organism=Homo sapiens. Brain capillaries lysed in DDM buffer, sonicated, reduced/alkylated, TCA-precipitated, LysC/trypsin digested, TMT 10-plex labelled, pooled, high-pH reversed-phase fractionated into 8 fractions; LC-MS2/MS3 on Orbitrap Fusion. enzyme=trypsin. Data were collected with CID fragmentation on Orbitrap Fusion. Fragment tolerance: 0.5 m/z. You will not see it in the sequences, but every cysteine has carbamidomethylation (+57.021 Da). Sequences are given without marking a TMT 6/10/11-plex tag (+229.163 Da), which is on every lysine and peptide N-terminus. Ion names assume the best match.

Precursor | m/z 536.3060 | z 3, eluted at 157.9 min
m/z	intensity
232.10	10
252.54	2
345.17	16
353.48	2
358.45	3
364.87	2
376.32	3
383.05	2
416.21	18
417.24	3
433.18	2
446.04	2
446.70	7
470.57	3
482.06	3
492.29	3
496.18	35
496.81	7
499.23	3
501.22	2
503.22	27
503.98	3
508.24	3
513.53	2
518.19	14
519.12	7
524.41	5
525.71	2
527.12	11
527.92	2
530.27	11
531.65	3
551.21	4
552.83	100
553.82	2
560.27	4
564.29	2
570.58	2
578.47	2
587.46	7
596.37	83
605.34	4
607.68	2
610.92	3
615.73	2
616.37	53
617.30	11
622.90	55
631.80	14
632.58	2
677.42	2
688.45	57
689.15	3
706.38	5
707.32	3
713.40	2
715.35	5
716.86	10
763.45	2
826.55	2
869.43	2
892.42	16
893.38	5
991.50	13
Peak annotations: y2+ (232.10), y4+ (416.21), y5+ (503.22), y6+ (616.37), y7+ (715.35), b2+ (492.29), b3+ (605.34), b4+ (706.38), b5+ (763.45), b6+ (892.42), b6++ (446.70), b7+ (991.50), b7++ (496.18), b8++ (552.83), b9++ (596.37), b11++ (688.45), b12++ (716.86), y3+ or b1+ (345.17), b10-H2O++ or y12-H2O++ (622.90), y12++ or b10++ (631.80), p-H2O+++ (530.27), y4+ isotope (417.24), y6+ isotope (617.30), b4+ isotope (707.32), b6+ isotope (893.38)
Peptide: DFITGEVISALGR, almost certain, 99%
PTMs: only the fixed ones
Elemental formula: C69[13C]4H120N17[15N]O22
Error: +2.0 ppm
Cleavages seen: 10 of 12
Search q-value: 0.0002
Source protein: Actin-binding LIM protein 3 (ABLIM3, O94929)
Residues: 87-99
Precursor neutral mass: 1605.896 Da
Residues the ladder does not order: D1-F2, A10-L11